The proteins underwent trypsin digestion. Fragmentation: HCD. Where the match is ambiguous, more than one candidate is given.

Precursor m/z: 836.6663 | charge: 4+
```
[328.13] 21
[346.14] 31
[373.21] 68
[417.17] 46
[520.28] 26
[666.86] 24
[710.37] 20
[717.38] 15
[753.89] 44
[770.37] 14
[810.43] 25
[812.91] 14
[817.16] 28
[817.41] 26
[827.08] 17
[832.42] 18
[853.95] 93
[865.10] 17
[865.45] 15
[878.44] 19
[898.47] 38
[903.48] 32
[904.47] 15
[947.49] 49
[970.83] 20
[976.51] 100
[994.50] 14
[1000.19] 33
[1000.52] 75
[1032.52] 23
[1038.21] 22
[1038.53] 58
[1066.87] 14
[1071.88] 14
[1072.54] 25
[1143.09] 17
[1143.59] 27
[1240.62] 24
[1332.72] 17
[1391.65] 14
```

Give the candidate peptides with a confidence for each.
1. (carb)-STNASFTLGHGFQFVSLSSPLHNHTLFPEK (0.99)

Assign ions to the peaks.
328.13: b3-H2O; 346.14: b3; 373.21: y3; 417.17: b4; 520.28: y4; 666.86: y11 2+; 710.37: y12 2+; 717.38: y6-NH3; 753.89: y13 2+; 810.43: y14 2+; 827.08: y22 3+; 832.42: precursor-NH3 4+; 853.95: y15 2+; 898.47: y24 3+; 903.48: y16 2+; 947.49: y25 3+; 976.51: y26 3+; 1000.19: y27 3+; 1000.52: y27 3+ iso1; 1032.52: y18-NH3 2+; 1038.21: y28 3+; 1038.53: y28 3+ iso1; 1071.88: y29 3+; 1143.09: y20 2+; 1143.59: y20 2+ iso1; 1332.72: y11; 1391.65: b13

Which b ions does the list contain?
b3, b4 and b13.

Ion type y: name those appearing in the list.
y3, y4, y11, y12, y13, y14, y15, y16, y20, y22, y24, y25, y26, y27, y28 and y29.

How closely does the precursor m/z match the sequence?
-1.8 ppm, based on a calculated m/z of 836.6678.

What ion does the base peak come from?
That's y26 3+ at m/z 976.51, in other words the last 26 residues (SFTLGHGFQFVSLSSPLHNHTLFPEK), charge 3+.